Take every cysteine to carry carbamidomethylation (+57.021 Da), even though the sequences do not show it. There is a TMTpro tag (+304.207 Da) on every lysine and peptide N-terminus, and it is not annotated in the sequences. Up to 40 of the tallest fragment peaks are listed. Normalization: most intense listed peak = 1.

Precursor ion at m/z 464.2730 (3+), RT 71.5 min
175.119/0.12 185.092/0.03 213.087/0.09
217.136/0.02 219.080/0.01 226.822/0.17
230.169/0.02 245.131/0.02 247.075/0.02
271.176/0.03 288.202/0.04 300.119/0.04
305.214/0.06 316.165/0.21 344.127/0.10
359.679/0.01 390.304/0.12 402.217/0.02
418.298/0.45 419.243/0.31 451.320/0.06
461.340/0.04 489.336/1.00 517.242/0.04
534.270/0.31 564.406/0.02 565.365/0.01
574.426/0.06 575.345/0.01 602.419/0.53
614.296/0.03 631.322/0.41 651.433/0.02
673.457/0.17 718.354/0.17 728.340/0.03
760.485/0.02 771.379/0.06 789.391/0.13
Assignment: IALASPDMIR 0.99
Modified residues: only the fixed ones | Calculated mass: 1389.7975 Da | Intensity explained: 93% | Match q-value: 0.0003 | Observed mass: 1389.797 Da | Order not fixed by the main ion series: none
Marked peaks: 489.336 = b(2)+ | 602.419 = b(3)+ | 418.298 = b(1)+ | 631.322 = y(5)+ | 534.270 = y(4)+ | 419.243 = y(3)+ | 316.165 = y(5)++ | 673.457 = b(4)+ | 718.354 = y(6)+ | 789.391 = y(7)+ | 390.304 = a(1)+ | 175.119 = y(1)+ | 344.127 = internal-PDM | 213.087 = internal-PD | 574.426 = a(3)+ | 305.214 = cleaved tag | 771.379 = y(7)-H2O+ | 461.340 = a(2)+ | 300.119 = internal-SPD | 517.242 = y(4)-NH3+ | 288.202 = y(2)+ | 614.296 = y(5)-NH3+ | 185.092 = internal-SP | 271.176 = y(2)-NH3+ | 402.217 = y(3)-NH3+ | 217.136 = internal-MI-CO | 247.075 = internal-DM | 760.485 = b(5)+ | 245.131 = internal-MI | 219.080 = internal-DM-CO | 359.679 = y(6)++

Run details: Digest: trypsin. Mass spectrometer: Orbitrap Fusion Lumos.